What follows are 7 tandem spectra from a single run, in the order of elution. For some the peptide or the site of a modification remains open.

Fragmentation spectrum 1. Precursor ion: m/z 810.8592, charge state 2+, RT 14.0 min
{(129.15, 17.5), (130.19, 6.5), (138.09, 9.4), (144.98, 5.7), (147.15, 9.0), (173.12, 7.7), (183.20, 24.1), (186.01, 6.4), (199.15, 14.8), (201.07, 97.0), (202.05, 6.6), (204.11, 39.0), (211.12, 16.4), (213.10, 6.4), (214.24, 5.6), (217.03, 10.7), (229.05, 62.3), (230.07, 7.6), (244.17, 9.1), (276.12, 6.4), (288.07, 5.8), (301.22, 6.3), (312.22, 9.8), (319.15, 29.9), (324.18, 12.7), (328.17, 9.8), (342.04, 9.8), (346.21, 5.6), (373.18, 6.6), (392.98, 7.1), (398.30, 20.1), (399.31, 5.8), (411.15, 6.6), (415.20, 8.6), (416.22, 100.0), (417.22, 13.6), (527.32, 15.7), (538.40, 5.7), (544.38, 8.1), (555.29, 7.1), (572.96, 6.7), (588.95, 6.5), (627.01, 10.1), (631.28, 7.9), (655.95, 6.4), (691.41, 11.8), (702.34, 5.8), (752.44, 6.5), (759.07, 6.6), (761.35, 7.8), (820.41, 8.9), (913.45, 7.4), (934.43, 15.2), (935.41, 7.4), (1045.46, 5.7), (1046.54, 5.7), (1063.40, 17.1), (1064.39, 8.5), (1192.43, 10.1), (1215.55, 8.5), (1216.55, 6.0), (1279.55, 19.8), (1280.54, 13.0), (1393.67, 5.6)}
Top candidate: EVLSEENEM(+15.99)QPN(+0.98)GK [99%]
Peak annotations: 147.15 [y1+] | 204.11 [y2+] | 319.15 [y3+] | 416.22 [y4+] | 544.38 [y5+] | 691.41 [y6+] | 820.41 [y7+] | 934.43 [y8+] | 1063.40 [y9+] | 1192.43 [y10+] | 1279.55 [y11+] | 229.05 [b2+] | 129.15 [y1-H2O+] | 186.01 [y2-H2O+] | 301.22 [y3-H2O+] | 527.32 [y5-NH3+] | 1045.46 [y9-H2O+] | 1046.54 [y9-NH3+] | 631.28 [y11-H2O++] | 211.12 [b2-H2O+] | 324.18 [b3-H2O+] | 913.45 [b8-NH3+] | 201.07 [a2+] | 417.22 [y4+ isotope] | 935.41 [y8+ isotope] | 1064.39 [y9+ isotope] | 1280.54 [y11+ isotope]

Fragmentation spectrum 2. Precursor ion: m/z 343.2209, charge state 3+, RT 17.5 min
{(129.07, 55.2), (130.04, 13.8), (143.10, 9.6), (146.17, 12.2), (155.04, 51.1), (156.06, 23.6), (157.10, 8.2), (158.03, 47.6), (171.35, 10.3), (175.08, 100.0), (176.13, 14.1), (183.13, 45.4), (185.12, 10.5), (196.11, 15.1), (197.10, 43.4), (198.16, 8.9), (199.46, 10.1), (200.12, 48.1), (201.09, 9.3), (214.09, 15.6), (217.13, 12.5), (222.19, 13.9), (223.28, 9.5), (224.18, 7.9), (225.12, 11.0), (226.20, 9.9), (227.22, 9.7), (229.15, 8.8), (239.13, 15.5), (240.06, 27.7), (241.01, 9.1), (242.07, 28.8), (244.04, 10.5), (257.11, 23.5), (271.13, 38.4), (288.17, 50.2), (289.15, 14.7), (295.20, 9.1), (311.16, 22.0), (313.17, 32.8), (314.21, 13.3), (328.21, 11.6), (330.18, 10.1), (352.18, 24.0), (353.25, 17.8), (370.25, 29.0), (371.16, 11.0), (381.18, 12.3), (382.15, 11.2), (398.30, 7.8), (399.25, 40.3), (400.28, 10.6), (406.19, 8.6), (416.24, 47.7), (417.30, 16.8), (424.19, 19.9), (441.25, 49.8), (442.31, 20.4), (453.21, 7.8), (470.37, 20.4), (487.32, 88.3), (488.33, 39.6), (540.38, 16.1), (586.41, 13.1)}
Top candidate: KQLAVAQLR at M+1 [99%]
Peak annotations: 175.08 [y1+] | 288.17 [y2+] | 416.24 [y3+] | 487.32 [y4+] | 586.41 [y5+] | 257.11 [b2+] | 129.07 [b2++] | 441.25 [b4+] | 540.38 [b5+] | 398.30 [y3-H2O+] | 239.13 [b2-H2O+] | 240.06 [b2-NH3+] | 352.18 [b3-H2O+] | 229.15 [a2+] | 271.13 [b5++ or y2-NH3+] | 370.25 [b3+ or b7++] | 417.30 [y3+ isotope] | 442.31 [b4+ isotope] | 488.33 [y4+ isotope]

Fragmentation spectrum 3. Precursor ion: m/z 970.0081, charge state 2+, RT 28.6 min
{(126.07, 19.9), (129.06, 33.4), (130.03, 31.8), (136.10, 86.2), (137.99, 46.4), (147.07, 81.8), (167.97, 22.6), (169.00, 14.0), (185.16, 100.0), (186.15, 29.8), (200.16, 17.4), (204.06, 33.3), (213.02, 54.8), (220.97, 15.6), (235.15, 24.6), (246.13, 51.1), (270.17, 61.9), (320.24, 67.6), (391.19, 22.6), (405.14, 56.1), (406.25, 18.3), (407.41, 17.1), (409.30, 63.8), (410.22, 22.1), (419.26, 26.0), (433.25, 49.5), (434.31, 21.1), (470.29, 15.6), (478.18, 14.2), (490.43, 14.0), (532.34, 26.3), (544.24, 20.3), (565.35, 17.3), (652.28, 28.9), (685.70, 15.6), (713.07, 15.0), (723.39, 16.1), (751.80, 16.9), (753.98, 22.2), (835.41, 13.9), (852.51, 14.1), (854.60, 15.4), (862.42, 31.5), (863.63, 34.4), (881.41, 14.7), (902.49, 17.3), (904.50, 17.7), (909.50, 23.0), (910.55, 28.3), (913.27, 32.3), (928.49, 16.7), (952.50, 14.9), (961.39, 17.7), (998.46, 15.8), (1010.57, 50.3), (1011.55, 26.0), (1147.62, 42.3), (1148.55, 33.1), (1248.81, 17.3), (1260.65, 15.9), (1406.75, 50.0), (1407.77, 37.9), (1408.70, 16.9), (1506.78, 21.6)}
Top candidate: IVGYVGTTHTGEASGVYVK at M+1 [99%]
Peak annotations: 147.07 [y1+] | 246.13 [y2+] | 409.30 [y3+] | 565.35 [y5+] | 652.28 [y6+] | 723.39 [y7+] | 852.51 [y8+] | 909.50 [y9+] | 1010.57 [y10+] | 1147.62 [y11+] | 1248.81 [y12+] | 1406.75 [y14+] | 863.63 [y17++] | 913.27 [y18++] | 213.02 [b2+] | 270.17 [b3+] | 433.25 [b4+] | 532.34 [b5+] | 928.49 [b9+] | 129.06 [y1-H2O+] | 391.19 [y3-H2O+] | 490.43 [y4-H2O+] | 854.60 [y17-H2O++] | 910.55 [b9-H2O+] | 185.16 [a2+] | 835.41 [y8-NH3+ or y16++] | 136.10 [immonium Y] | 410.22 [y3+ isotope] | 1148.55 [y11+ isotope] | 1407.77 [y14+ isotope]

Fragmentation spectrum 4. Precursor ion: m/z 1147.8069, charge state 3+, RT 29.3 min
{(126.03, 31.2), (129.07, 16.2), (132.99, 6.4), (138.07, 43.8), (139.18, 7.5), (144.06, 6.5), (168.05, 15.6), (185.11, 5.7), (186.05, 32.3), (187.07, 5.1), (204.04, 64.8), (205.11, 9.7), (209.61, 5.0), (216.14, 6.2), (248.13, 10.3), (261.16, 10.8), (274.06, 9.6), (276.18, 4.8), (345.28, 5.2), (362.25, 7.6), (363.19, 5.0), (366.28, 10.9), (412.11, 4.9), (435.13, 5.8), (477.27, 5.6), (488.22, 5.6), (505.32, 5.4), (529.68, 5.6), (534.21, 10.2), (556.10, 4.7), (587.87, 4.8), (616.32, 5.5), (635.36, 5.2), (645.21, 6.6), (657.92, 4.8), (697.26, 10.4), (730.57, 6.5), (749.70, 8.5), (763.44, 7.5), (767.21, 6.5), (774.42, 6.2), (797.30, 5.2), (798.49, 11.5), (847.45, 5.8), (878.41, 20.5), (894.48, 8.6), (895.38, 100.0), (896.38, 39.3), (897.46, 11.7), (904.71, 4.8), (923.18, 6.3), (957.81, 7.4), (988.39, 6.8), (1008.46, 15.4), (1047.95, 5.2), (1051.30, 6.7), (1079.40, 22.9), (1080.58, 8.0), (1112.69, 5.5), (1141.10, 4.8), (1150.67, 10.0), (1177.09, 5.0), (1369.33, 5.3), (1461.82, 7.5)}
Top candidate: TKDC(+57.02)EEC(+57.02)TC(+57.02)GQNAISC(+57.02)C(+57.02)NTAAIPTGYDTNK at M+2 [55%]; TKDC(+57.02)EEC(+57.02)TC(+57.02)GQDAISC(+57.02)C(+57.02)NTAAIPTGYDTNK at M+1 [25%]; TKDC(+57.02)EEC(+57.02)TC(+57.02)GQNAISC(+57.02)C(+57.02)N(+0.98)TAAIPTGYDTNK at M+1 [15%]
Peak annotations for the first candidate: 261.16 [y2+] | 362.25 [y3+] | 477.27 [y4+] | 697.26 [y6+] | 798.49 [y7+] | 895.38 [y8+] | 1008.46 [y9+] | 1079.40 [y10+] | 1150.67 [y11+] | 505.32 [b4+] | 923.18 [b7+] | 1369.33 [b11+] | 957.81 [b16++] | 129.07 [y1-H2O+] | 488.22 [b4-NH3+] | 616.32 [b5-H2O+] | 896.38 [y8+ isotope] | 1080.58 [y10+ isotope]

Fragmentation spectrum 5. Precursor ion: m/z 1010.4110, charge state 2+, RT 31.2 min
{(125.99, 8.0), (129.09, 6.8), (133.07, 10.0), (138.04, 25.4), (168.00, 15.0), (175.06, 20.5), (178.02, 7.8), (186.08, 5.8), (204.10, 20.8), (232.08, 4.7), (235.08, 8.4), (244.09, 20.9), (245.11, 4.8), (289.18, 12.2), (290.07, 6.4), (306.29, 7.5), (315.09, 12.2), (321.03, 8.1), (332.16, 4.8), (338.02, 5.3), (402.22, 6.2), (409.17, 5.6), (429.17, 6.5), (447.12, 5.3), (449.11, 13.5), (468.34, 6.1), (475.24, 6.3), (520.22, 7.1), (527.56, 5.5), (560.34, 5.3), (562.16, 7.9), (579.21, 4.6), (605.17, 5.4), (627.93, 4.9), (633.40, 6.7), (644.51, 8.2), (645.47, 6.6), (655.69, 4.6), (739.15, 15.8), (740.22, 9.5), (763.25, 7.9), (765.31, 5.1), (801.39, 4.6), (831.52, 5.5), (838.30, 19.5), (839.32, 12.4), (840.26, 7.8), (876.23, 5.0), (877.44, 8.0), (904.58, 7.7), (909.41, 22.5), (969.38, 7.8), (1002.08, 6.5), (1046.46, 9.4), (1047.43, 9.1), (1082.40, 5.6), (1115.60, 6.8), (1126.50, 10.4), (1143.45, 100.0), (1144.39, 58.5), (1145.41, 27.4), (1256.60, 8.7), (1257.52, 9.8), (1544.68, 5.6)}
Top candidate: GWAC(+57.02)C(+57.02)QLPHAVC(+57.02)C(+57.02)EDR at M+1 [99%]
Peak annotations: 175.06 [y1+] | 579.21 [y4+] | 739.15 [y5+] | 838.30 [y6+] | 909.41 [y7+] | 1046.46 [y8+] | 1143.45 [y9+] | 1256.60 [y10+] | 1544.68 [y12+] | 244.09 [b2+] | 315.09 [b3+] | 475.24 [b4+] | 763.25 [b6+] | 876.23 [b7+] | 402.22 [y3-NH3+] | 562.16 [y4-NH3+] | 1126.50 [y9-NH3+] | 447.12 [a4+] | 1082.40 [a9+] | 740.22 [y5+ isotope] | 839.32 [y6+ isotope] | 1144.39 [y9+ isotope]

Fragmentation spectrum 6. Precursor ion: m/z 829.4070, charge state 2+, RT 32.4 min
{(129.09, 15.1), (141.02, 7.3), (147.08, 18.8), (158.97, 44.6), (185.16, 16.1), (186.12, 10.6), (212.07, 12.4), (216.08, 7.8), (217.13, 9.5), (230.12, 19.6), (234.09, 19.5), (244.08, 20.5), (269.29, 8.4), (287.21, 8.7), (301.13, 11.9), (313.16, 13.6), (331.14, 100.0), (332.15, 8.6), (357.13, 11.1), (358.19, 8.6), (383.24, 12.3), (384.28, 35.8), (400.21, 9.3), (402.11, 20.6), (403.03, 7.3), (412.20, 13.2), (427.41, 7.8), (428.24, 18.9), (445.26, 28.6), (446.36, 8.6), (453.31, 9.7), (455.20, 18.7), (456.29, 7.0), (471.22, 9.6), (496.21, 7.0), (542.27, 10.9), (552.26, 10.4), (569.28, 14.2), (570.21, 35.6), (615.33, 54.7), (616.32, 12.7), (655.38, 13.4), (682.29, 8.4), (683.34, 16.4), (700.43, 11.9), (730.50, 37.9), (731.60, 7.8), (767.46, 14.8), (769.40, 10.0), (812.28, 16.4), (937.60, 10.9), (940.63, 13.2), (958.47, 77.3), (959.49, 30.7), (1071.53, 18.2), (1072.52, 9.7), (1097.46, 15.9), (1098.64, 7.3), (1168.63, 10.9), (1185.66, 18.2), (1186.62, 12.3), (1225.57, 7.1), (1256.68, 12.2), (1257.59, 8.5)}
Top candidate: TGAGDANIEVN(+0.98)GLNPSK [90%]
Peak annotations: 147.08 [y1+] | 234.09 [y2+] | 331.14 [y3+] | 445.26 [y4+] | 615.33 [y6+] | 730.50 [y7+] | 958.47 [y9+] | 1071.53 [y10+] | 1185.66 [y11+] | 1256.68 [y12+] | 158.97 [b2+] | 230.12 [b3+] | 287.21 [b4+] | 402.11 [b5+] | 700.43 [b8+] | 129.09 [y1-H2O+] | 216.08 [y2-H2O+] | 217.13 [y2-NH3+] | 313.16 [y3-H2O+] | 428.24 [y4-NH3+] | 141.02 [b2-H2O+] | 212.07 [b3-H2O+] | 455.20 [b6-H2O+] | 569.28 [b7-H2O+] | 570.21 [b7-NH3+] | 682.29 [b8-H2O+] | 683.34 [b8-NH3+] | 812.28 [b9-NH3+] | 403.03 [b5+ isotope] | 446.36 [y4+ isotope] | 456.29 [b6-H2O+ isotope] | 616.32 [y6+ isotope] | 731.60 [y7+ isotope] | 959.49 [y9+ isotope] | 1072.52 [y10+ isotope] | 1186.62 [y11+ isotope] | 1257.59 [y12+ isotope]

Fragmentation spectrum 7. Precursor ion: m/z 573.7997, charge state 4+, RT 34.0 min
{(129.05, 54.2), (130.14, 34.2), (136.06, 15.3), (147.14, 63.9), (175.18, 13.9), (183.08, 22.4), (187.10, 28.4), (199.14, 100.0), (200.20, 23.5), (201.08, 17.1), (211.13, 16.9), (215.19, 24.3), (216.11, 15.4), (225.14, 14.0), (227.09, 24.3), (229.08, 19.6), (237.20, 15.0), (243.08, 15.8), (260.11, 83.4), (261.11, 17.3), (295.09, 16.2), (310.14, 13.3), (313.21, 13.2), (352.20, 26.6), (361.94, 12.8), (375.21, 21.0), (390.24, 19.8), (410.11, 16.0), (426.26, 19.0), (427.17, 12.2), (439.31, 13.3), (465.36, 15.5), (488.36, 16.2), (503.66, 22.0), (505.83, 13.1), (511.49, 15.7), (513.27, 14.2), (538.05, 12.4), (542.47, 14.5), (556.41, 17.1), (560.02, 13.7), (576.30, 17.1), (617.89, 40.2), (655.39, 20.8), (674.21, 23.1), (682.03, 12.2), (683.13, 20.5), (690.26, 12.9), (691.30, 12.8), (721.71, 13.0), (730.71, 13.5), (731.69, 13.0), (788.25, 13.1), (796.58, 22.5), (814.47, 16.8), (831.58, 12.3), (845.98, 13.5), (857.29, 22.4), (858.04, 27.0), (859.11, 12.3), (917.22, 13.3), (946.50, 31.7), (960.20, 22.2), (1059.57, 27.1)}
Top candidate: LLDVHSSNTQHLDQQSLDLK at M+1 [99%]
Peak annotations: 147.14 [y1+] | 260.11 [y2+] | 375.21 [y3+] | 488.36 [y4+] | 352.20 [y6++] | 831.58 [y7+] | 946.50 [y8+] | 1059.57 [y9+] | 617.89 [y16+++] | 227.09 [b2+] | 129.05 [y1-H2O+] | 199.14 [a2+]

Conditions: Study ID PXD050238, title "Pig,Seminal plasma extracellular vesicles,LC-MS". The sample originates from Sus scrofa domesticus. Proteomics of seminal plasma extracellular vesicles from boars with extremely high or low sperm motility, to find protein biomarkers related to sperm motility. Twelve boars were studied, six per motility group. Experimental condition: strain: Yorkshire; material: seminal plasma extracellular vesicles; extract: ultracentrifugation-isolated vesicles, urea lysis, FASP trypsin digest. Digestion of the proteins employed trypsin. These are HCD spectra acquired on Orbitrap Fusion. Expect fragment mass errors of up to 0.5 m/z.